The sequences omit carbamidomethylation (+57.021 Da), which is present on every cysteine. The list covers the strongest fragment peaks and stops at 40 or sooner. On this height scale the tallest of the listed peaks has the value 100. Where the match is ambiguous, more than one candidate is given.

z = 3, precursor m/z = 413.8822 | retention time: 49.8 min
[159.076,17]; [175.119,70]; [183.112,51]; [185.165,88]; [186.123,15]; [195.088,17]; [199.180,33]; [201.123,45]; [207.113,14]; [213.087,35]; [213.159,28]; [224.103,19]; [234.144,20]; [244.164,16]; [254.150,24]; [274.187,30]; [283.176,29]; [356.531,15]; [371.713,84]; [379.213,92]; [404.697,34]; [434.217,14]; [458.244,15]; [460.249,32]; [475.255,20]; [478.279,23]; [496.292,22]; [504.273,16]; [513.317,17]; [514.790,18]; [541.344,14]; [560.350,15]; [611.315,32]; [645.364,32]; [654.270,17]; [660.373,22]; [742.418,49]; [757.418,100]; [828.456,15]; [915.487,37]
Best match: DGPDLPGKGEVR
ID confidence: very likely
Modified residues: none
Chemical formula: C52H86N16O19
Calculated monoisotopic mass: 1238.6255 Da
Precursor error: -0.6 ppm
Bonds covered: 6 of 11
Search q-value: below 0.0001
Protein match: Hydantoinase/oxoprolinase family protein (SPO1696, Q5LSS0)
Residues: 488-499
Taxon: Ruegeria pomeroyi
Marked peaks: 175.12 y1 | 274.19 y2 | 283.18 internal PGK | 356.53 y10³⁺ | 371.71 y7²⁺ | 460.25 y4 | 645.36 y6 | 742.42 y7

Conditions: Species listed for the study: Alteromonas macleodii and Ruegeria pomeroyi DSS-3. Two copiotrophic marine bacteria, Ruegeria pomeroyi DSS-3 and Alteromonas macleodii MIT1002, were grown in batch culture on glucose, acetate, or both at equal carbon equivalents. Growth, uptake, respiration and gene and protein expression were followed through the growth cycle to understand determinants of bacterial growth and carbon use efficiency. Proteomes of biological triplicates were measured by label-free LC-MS/MS. Sample details: strain: DSS-3; material: cells; medium: acetate. Protease for the digest: trypsin. The mass spectrometer was Orbitrap Fusion.